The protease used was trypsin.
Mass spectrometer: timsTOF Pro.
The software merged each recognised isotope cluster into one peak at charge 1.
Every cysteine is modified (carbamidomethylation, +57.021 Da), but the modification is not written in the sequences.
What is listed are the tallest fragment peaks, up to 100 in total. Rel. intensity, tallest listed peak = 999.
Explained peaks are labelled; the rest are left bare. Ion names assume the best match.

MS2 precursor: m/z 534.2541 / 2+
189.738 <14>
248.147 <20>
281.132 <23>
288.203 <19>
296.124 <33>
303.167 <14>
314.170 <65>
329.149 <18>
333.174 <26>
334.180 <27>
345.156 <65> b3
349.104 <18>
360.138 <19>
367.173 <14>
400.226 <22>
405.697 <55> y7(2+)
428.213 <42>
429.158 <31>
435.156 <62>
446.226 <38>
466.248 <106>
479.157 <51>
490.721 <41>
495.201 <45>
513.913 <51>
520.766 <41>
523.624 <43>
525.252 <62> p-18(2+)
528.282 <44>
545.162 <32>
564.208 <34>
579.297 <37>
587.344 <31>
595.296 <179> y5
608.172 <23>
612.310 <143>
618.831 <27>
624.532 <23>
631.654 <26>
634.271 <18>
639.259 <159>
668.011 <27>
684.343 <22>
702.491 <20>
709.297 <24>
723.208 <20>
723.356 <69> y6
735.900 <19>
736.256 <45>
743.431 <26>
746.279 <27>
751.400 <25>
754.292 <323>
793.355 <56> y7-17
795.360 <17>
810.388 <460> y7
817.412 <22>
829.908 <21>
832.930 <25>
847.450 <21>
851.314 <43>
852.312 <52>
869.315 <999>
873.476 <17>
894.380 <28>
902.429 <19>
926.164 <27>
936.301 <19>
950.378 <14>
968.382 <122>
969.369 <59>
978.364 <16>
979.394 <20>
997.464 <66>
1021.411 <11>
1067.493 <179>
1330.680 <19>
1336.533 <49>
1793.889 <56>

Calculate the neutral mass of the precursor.
That works out to 1066.494 Da: (m/z − 1.00728) × 2.

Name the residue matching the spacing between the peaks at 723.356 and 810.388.
A difference of 87.032 is observed; it matches serine (S), residue mass 87.032.

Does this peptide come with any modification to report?
The answer is no.

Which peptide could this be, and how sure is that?
AWSQEGPHR
ID confidence: 99%

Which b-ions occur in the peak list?
b3.

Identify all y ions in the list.
y5, y6 and y7.

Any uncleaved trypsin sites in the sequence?
None present.